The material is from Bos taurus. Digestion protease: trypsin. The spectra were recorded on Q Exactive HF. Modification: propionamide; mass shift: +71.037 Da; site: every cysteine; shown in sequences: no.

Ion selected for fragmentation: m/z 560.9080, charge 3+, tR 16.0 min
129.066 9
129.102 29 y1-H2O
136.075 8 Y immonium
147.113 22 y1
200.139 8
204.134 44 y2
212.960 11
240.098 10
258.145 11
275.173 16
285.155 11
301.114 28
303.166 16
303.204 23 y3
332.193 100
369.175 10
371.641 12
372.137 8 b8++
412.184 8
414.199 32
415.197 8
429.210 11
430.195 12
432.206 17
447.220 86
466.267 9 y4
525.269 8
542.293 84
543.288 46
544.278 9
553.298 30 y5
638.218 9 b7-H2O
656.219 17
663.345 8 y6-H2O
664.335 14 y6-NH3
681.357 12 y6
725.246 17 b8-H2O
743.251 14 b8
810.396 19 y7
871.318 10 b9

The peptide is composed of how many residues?
Residues: 16.

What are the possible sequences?
DGDHSSGSQEQSYVGK
Confidence: confident

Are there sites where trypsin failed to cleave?
The peptide contains none.

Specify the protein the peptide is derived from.
Peroxisomal membrane protein PEX16 (PEX16, Q2KII7), residues 154 to 169.

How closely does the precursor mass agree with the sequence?
Compared with the calculated m/z (560.9081), the error amounts to -0.1 ppm.